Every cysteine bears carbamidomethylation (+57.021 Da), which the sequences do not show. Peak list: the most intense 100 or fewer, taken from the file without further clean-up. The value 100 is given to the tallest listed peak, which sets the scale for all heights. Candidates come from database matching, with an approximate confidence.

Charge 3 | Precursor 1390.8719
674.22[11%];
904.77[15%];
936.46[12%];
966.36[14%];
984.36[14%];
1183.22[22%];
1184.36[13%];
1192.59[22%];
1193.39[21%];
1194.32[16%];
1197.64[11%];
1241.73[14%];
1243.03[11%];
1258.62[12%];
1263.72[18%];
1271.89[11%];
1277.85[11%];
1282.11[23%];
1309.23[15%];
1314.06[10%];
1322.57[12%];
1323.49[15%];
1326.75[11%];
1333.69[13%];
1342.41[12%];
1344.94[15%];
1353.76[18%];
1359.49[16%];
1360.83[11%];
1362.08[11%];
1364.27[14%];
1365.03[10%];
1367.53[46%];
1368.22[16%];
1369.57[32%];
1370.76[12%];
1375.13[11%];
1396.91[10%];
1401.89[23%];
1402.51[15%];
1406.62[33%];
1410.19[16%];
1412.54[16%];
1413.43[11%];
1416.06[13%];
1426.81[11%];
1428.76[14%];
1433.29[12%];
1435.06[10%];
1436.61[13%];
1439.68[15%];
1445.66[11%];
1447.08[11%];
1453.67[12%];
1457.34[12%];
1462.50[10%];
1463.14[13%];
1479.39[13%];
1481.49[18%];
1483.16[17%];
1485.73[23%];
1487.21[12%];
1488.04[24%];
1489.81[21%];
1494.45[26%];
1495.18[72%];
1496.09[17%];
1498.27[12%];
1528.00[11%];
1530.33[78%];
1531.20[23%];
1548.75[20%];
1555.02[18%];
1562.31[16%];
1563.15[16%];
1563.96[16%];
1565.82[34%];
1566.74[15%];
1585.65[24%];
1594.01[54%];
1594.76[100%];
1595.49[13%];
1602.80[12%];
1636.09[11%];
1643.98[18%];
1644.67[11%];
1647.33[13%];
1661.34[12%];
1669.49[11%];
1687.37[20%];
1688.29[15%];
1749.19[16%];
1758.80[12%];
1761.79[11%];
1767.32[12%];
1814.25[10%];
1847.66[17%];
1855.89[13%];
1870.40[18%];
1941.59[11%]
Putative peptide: MDACCCSVGAAWGTEECEECPM(ox)RNTPEYEELCPR - 0.99
Formula: C165H252N48O63S8
Matched intensity: 23%
Cleavages seen: 12 of 33
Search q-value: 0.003
Protein match: Fibrillin-1 (FBN1, P35555)
Protein's organism: Homo sapiens
Order not shown by the fragments: M1-C5, A11-W12, G13-T14, E15-N24, P26-E29, E30-L31, C32-R34
Annotation: 674.22 (y_5+); 966.36 (y_7+ or b_8-H2O+); 984.36 (b_8+); 1192.59 (y_9+); 1322.57 (y_20++); 1369.57 (b_12+); 1370.76 (b_12+ isotope); 1401.89 (y_22++); 1439.68 (b_24++); 1530.33 (y_24++); 1565.82 (y_25++); 1594.01 (y_26++); 1643.98 (y_27++); 1687.37 (y_28++); 1749.19 (b_29++); 1767.32 (y_29++); 1870.40 (b_31++)

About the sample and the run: Taxon: Homo sapiens. Conditions of this sample: material: epiretinal membrane; clinical group: idiopathic epiretinal membrane. Digestion of the proteins employed trypsin. For these measurements the instrument was Orbitrap Fusion and fragmentation was done by CID. Fragment m/z values are accurate only to about 0.5.